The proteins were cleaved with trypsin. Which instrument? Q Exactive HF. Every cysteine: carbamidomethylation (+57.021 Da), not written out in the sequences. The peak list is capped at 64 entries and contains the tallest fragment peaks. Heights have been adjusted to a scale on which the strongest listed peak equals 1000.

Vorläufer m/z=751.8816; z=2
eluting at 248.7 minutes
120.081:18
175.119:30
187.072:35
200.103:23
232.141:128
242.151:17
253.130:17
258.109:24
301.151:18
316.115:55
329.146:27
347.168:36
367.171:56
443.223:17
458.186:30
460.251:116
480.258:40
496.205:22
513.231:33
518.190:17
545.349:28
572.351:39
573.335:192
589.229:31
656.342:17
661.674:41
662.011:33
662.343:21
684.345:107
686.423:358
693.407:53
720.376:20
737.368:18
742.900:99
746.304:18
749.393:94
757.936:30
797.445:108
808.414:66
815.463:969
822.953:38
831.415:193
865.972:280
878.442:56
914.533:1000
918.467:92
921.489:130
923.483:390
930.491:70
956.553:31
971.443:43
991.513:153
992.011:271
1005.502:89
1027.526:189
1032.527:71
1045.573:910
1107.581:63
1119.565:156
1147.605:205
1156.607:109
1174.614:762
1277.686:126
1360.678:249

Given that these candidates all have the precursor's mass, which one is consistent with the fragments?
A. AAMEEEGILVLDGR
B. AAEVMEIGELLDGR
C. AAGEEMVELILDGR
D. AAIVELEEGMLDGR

Selected: C, AAGEEMVELILDGR.

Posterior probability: 0.99
Fragment ions:
y1	175.119
int(GE)	187.072
b3	200.103
y2	232.141
int(AGE)	258.109
a4	301.151
int(GEE)	316.115
b4	329.146
y3	347.168
y4-17	443.223
b5	458.186
y4	460.251
y5	573.335
b6	589.229
y6	686.423
y7-18	797.445
y7	815.463
y8	914.533
y9	1045.573
y10	1174.614
y12	1360.678
Probably co-isolated: LAGLGVLEGFQELR, charge 2, m/z 751.42; its peaks: b3 242.151, y6 749.393, y7 878.442, y10 1147.605